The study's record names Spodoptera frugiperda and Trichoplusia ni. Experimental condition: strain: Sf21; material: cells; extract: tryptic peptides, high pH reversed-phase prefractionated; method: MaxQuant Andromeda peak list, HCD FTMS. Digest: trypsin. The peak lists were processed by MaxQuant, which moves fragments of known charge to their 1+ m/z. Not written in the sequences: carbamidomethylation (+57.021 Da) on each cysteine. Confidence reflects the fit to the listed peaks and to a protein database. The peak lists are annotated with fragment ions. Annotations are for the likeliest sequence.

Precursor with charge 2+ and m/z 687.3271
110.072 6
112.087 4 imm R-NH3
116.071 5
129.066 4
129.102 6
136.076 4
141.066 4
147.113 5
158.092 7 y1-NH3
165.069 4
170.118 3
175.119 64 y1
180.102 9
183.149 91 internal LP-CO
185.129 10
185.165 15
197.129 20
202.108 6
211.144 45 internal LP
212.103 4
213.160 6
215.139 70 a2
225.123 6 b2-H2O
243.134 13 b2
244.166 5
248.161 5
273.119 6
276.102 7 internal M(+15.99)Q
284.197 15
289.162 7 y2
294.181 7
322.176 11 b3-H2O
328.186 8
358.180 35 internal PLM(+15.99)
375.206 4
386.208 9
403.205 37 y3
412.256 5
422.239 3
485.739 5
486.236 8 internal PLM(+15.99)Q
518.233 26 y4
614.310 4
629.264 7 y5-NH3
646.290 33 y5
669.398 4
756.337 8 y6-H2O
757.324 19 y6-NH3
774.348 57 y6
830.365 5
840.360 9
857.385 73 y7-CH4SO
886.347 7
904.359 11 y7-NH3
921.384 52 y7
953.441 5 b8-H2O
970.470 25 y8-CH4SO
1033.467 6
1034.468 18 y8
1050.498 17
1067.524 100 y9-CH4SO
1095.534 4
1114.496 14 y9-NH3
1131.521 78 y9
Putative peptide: ELPLM(+15.99)QQDNNR, very strong, 99%
Modified residues: oxidation on M5
Matched intensity: 79%
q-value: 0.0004
Protein's organism: Spodoptera frugiperda
Stretches of unproven order: E1-L2